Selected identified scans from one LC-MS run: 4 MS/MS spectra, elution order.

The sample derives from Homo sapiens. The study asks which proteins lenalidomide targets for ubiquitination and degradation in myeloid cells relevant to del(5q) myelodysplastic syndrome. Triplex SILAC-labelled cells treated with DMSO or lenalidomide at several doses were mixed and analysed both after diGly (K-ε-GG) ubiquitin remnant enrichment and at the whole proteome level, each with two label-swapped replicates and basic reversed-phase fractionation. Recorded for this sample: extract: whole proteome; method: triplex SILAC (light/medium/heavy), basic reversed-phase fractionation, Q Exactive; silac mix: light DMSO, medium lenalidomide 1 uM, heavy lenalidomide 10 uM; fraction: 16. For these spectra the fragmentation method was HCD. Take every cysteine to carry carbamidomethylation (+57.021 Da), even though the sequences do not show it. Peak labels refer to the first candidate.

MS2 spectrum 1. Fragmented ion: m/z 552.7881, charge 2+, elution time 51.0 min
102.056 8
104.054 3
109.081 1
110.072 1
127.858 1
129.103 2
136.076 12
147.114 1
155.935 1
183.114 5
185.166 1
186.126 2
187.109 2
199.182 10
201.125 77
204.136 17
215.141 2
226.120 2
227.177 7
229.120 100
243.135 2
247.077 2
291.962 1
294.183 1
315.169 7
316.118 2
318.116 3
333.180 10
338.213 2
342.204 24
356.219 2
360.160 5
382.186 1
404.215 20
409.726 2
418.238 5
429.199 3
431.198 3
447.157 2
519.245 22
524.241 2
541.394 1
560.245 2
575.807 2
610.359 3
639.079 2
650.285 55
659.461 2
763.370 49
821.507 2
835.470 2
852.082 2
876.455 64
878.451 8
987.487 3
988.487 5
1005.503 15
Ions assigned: 102.056 immonium E; 104.054 immonium M; 129.103 y1-H2O; 147.114 y1; 186.126 y2-H2O; 187.109 y2-NH3; 199.182 int. LL-CO; 201.125 a2; 204.136 y2; 215.141 int. EL-CO; 227.177 int. LL; 229.120 b2; 243.135 int. EL; 247.077 int. MD; 315.169 y3-H2O; 316.118 int. DAE; 318.116 int. MDA; 333.180 y3; 342.204 b3; 356.219 int. ELL; 360.160 int. LMD; 382.186 y7^2+; 404.215 y4; 431.198 int. LMDA; 447.157 int. MDAE; 519.245 y5; 650.285 y6; 763.370 y7; 876.455 y8; 987.487 y9-H2O; 1005.503 y9
Match: VELLMDAEGK
ID confidence: high

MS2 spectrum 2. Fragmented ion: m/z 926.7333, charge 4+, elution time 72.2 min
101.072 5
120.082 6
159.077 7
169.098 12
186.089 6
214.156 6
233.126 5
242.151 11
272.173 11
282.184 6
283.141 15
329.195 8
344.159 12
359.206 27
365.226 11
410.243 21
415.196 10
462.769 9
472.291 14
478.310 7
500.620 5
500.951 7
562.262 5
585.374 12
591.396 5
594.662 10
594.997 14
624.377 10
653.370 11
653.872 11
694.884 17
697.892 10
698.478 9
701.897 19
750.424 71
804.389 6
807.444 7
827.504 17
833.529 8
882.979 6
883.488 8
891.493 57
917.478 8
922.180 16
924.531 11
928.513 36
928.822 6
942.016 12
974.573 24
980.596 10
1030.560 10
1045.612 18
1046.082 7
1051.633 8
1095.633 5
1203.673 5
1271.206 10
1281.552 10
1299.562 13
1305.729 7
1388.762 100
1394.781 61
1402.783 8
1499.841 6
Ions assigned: 101.072 immonium Q; 120.082 immonium F; 282.184 int. PAL; 283.141 int. PAN; 329.195 y3; 410.243 int. PALQ; 500.620 y14^3+; 500.951 y14^3+ 13C; 594.662 y17^3+; 594.997 y17^3+ 13C; 624.377 int. PALQLT; 653.370 y12^2+; 653.872 y12^2+ 13C; 701.897 y13^2+; 750.424 y14^2+; 807.444 y15^2+; 882.979 y17-NH3^2+; 883.488 y17-NH3^2+ 13C; 891.493 y17^2+; 942.016 y18^2+; 1281.552 b12-H2O; 1299.562 b12; 1305.729 y12; 1388.762 y27-NH3^2+; 1402.783 y13; 1499.841 y14
Match: YEGFESPTMASVPALQLTPANPPPPEVSNPKKPGR
ID confidence: fairly high

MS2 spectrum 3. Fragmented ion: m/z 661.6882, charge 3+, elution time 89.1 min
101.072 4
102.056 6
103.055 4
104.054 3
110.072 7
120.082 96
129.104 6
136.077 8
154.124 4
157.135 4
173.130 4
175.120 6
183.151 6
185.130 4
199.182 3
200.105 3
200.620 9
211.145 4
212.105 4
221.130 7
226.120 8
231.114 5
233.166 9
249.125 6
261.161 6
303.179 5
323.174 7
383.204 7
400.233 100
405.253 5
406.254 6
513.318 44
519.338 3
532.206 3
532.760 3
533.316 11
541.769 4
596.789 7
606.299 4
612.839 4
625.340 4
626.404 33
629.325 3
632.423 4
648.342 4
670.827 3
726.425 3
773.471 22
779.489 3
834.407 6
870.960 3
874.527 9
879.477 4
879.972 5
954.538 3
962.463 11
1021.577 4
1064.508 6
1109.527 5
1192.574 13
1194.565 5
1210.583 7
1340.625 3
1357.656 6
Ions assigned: 101.072 a2; 102.056 immonium E; 120.082 immonium F; 175.120 y1; 183.151 int. PI-CO; 200.620 y4^2+; 211.145 int. PI; 221.130 int. FT-CO; 226.120 b3; 231.114 int. FT-H2O; 233.166 int. FL-CO; 249.125 int. FT; 261.161 int. FL; 303.179 y3; 323.174 b4; 383.204 y4-NH3; 400.233 y4; 405.253 int. PPPI; 513.318 y5; 533.316 b6; 626.404 y6; 648.342 int. PPPIQD; 773.471 y7; 870.960 y16-NH3^2+; 874.527 y8; 879.477 y16^2+; 879.972 y16^2+ 13C; 962.463 b10; 1109.527 b11; 1192.574 b12-H2O; 1210.583 b12; 1340.625 b13-NH3; 1357.656 b13
Match: AGPPPIQDGEFTFLLPAGR
ID confidence: high

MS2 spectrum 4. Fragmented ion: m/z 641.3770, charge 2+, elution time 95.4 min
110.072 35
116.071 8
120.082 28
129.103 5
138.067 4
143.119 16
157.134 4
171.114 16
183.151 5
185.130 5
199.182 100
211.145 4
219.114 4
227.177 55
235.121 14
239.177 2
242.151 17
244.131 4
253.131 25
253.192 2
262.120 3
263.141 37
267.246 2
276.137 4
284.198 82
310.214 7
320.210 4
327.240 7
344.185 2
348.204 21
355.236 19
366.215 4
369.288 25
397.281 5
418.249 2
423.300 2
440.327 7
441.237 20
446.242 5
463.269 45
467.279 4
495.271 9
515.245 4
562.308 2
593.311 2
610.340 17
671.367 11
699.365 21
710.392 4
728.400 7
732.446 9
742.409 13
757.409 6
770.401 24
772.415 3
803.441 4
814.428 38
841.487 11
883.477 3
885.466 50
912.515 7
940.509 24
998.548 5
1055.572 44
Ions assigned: 110.072 immonium H; 116.071 y1; 120.082 immonium F; 143.119 int. LG-CO; 157.134 int. LA-CO; 171.114 int. LG; 183.151 int. PL-CO; 185.130 int. LA; 199.182 a2; 211.145 int. PL; 227.177 b2; 235.121 y2-H2O; 242.151 int. GLA; 253.131 y2; 276.137 int. AGF; 284.198 b3; 348.204 y3-H2O; 355.236 int. LGLA; 366.215 y3; 369.288 a4; 397.281 b4; 463.269 y4; 495.271 int. FPLH; 610.340 y5; 757.409 y6; 814.428 y7; 885.466 y8; 998.548 y9; 1055.572 y10
Match: LLGLAGFFPLHP
ID confidence: high